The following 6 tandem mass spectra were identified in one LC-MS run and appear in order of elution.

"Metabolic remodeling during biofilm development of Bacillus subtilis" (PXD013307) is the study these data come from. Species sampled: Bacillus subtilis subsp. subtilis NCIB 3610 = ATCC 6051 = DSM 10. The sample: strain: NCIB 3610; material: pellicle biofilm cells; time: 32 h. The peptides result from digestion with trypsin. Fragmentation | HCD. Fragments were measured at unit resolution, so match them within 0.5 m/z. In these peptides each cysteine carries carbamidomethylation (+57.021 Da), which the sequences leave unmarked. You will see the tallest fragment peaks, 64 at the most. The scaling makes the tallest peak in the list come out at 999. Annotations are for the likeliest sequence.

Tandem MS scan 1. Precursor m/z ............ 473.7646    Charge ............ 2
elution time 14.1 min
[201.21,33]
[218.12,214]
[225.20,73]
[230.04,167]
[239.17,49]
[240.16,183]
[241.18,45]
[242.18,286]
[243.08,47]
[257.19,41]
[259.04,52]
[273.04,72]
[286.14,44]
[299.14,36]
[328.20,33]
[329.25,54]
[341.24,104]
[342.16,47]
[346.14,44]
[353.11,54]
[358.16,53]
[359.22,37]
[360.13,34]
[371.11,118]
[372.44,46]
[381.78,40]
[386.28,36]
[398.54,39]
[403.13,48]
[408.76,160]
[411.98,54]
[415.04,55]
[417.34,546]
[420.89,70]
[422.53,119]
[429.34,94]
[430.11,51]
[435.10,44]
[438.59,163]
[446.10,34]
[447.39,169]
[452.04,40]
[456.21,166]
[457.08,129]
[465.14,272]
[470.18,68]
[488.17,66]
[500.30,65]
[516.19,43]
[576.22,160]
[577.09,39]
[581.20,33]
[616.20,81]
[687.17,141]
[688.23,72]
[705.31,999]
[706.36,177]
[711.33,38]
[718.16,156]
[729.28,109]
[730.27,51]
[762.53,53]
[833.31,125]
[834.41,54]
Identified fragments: y2 +KA = 218.12; y3 +Q = 346.14; y5 +ET = 576.22; y6 +E = 705.31; y7 +K = 833.31; y7++ = 417.34; b2 +LK = 242.18; b3 +E = 371.11; b4 +E = 500.30; b6 +TQ = 729.28; y3-H2O = 328.20; b2-NH3 = 225.20; b6-H2O = 711.33; y5 isotope = 577.09; y6 isotope = 706.36; b6 isotope = 730.27; y7 isotope = 834.41
Assignment: LKEETQKA - confident
Intensity explained: 46%; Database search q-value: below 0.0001

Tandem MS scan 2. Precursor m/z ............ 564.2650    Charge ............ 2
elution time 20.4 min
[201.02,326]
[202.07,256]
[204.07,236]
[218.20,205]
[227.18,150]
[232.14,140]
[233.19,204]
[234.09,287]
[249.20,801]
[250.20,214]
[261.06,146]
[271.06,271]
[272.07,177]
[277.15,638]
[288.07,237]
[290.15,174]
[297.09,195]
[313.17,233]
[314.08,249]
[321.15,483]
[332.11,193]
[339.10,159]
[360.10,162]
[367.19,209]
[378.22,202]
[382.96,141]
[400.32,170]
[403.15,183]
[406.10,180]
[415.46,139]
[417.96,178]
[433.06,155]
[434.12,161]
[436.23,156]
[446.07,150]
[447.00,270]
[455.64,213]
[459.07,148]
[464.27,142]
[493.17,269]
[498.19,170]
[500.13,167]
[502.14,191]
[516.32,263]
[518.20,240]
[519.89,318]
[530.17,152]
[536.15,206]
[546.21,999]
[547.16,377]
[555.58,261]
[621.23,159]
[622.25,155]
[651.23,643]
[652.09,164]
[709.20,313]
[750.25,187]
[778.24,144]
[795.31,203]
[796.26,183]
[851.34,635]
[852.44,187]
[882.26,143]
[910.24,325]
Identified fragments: y2 +SK = 234.09; y4 +GD = 406.10; y5 +S = 493.17; y7 +SA = 651.23; y8 +V = 750.25; y9 +T = 851.34; b2 +FE = 277.15; b3 +T = 378.22; y3-NH3 = 332.11; b3-H2O = 360.10; b5-H2O = 546.21; a2 = 249.20; b5-H2O isotope = 547.16; y7 isotope = 652.09; y9 isotope = 852.44
Assignment: FETVSASGDSK - confident
Intensity explained: 37%; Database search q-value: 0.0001

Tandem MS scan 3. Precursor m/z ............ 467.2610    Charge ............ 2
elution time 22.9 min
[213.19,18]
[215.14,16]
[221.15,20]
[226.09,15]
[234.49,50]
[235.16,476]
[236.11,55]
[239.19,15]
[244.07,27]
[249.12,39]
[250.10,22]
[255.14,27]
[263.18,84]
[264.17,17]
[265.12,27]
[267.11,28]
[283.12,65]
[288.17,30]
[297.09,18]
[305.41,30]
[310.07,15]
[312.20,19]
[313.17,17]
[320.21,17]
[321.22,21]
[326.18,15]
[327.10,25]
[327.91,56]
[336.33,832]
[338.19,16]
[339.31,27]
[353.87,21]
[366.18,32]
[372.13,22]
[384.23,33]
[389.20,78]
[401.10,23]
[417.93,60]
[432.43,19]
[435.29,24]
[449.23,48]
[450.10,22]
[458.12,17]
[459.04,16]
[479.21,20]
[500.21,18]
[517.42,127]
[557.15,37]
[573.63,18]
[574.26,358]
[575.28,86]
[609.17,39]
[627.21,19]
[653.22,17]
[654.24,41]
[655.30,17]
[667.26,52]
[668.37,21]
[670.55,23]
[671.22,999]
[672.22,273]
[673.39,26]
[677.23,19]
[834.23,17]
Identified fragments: y2 +IR = 288.17; y3 +T = 389.20; y4 +Q = 517.42; y5 +G = 574.26; y6 +P = 671.22; y6++ = 336.33; b2 +VY = 263.18; y3-NH3 = 372.13; y6-NH3 = 654.24; a2 = 235.16; y5 isotope = 575.28; y6-NH3 isotope = 655.30; y6 isotope = 672.22
Assignment: VYPGQTIR - confident
Intensity explained: 72%; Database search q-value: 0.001

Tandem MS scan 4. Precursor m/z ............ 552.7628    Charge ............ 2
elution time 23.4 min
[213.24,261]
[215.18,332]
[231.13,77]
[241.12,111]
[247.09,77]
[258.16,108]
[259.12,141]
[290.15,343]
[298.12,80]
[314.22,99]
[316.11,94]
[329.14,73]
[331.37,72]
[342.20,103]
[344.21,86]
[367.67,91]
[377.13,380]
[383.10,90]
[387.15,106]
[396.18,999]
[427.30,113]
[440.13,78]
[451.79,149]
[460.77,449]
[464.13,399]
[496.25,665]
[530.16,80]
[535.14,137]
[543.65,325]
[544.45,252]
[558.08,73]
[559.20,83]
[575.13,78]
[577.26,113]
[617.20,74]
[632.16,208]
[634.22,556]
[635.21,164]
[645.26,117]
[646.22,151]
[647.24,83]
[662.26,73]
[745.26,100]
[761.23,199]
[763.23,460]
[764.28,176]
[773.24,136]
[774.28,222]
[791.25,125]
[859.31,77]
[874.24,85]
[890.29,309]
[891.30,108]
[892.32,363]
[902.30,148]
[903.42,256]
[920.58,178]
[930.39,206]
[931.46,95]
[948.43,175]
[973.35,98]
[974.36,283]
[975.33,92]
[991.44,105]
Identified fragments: y6 = 632.16; y7 +E = 761.23; y8 +L = 874.24; b2 +TE = 231.13; b3 +L = 344.21; b9 = 930.39; y4-H2O = 440.13; a3 = 316.11; prec-H2O++ = 543.65; b9 isotope = 931.46
Assignment: TELESSDAPR - fairly confident
Intensity explained: 12%; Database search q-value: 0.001

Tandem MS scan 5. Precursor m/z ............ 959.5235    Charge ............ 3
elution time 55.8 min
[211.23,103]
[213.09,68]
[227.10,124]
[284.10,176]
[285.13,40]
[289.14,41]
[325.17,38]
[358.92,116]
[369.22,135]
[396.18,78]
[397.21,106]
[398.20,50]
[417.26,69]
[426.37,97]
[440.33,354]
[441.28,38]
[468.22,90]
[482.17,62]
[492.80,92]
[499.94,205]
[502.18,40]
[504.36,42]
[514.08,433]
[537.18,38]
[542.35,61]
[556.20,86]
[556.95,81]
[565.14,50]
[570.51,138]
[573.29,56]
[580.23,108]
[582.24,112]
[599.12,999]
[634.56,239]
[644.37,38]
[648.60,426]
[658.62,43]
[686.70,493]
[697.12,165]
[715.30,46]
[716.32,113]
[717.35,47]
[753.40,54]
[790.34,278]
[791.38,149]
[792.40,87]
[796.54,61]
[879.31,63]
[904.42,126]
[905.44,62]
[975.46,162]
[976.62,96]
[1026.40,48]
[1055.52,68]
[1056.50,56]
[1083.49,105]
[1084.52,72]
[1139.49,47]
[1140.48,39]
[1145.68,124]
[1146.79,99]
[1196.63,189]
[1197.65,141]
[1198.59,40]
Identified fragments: y3 +AAK = 289.14; y4 +Q = 417.26; y5 +Y = 580.23; y7 +PI = 790.34; y8 +N = 904.42; y9 +A = 975.46; y11 +GI = 1145.68; y11++ = 573.29; y13++ +PE = 686.70; b2 +PD = 213.09; b4 +IR = 482.17; b6 +PH = 716.32; b6++ = 358.92; b7 +Y = 879.31; b7++ = 440.33; b8 +F = 1026.40; b8++ = 514.08; b9 +I = 1139.49; b9++ = 570.51; b10 +G = 1196.63; b10++ = 599.12; b11++ +V = 648.60; b12++ +P = 697.12; b13++ +I = 753.40; b20-H2O++ = 1083.49; b6 isotope = 717.35; y8 isotope = 905.44; y9 isotope = 976.62; b9 isotope = 1140.48; y11 isotope = 1146.79; b10 isotope = 1197.65
Assignment: PDIRPHYFIGVPIPEGIANPIYQAAK - confident
Intensity explained: 66%; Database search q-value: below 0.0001

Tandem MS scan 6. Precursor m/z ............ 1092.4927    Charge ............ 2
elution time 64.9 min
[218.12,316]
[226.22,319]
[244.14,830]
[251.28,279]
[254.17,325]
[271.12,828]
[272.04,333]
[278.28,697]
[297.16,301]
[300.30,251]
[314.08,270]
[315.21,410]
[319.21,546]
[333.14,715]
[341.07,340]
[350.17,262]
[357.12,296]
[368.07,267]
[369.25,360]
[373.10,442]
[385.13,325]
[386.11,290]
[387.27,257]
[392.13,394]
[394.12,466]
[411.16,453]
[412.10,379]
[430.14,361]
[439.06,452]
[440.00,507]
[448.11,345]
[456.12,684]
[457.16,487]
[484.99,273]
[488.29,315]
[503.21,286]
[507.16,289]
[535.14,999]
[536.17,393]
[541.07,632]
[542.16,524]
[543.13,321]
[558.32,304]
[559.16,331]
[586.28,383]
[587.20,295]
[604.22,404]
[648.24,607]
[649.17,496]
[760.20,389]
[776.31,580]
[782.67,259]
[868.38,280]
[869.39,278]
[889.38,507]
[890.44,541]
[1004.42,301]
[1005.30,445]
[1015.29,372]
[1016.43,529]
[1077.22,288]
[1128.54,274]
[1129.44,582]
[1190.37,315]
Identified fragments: y2 +PK = 244.14; y3 +A = 315.21; y5 +GM = 503.21; y8 +SFM = 868.38; y9 +F = 1015.29; y10 +I = 1128.54; b3 +GGY = 278.28; y2-H2O = 226.22; y3-H2O = 297.16; b4-H2O = 373.10; b5-H2O = 488.29
Assignment: GGYLDGTDNYIFSFMGMAPK - fairly confident
Intensity explained: 17%; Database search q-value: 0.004